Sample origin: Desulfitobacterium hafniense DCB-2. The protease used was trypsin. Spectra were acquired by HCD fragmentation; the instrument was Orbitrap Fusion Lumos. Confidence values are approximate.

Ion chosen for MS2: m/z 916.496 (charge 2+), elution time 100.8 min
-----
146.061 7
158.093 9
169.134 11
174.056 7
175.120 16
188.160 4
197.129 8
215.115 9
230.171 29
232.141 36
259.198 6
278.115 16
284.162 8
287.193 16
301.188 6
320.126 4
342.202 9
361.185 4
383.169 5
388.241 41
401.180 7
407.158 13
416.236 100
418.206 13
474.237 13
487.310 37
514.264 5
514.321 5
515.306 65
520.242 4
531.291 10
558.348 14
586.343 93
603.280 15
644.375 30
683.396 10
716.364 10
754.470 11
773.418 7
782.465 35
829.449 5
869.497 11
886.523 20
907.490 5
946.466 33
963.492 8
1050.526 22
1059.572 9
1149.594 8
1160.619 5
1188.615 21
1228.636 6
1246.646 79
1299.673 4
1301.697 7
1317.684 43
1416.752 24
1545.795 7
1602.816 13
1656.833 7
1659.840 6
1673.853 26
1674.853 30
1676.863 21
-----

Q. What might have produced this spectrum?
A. [+229.1629]-GEVAPVSW[+3.9949]ELLGEGR (probable)

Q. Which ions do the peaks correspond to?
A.
158.093	y1-NH3
169.134	int(PV-CO)
175.120	y1
197.129	int(PV)
215.115	y2-NH3
230.171	tag ion
232.141	y2
259.198	a1
278.115	int(SW[+3.9949])
284.162	int(PVS)
287.193	b1
320.126	int(W[+3.9949]E)
361.185	y3
388.241	a2
401.180	y4-NH3
407.158	int(SW[+3.9949]E)
416.236	b2
418.206	y4
474.237	int(PVSW[+3.9949])
487.310	a3
514.264	y5-NH3
515.306	b3
520.242	int(SW[+3.9949]EL)
531.291	y5
558.348	a4
586.343	b4
603.280	int(PVSW[+3.9949]E)
644.375	y6
683.396	b5
716.364	int(PVSW[+3.9949]EL)
754.470	a6
773.418	y7
782.465	b6
869.497	b7
907.490	p-H2O++
946.466	y8-NH3
963.492	y8
1050.526	y9
1059.572	b8
1149.594	y10
1160.619	a9
1188.615	b9
1228.636	y11-H2O
1246.646	y11
1299.673	y12-H2O
1301.697	b10
1317.684	y12
1416.752	y13
1545.795	y14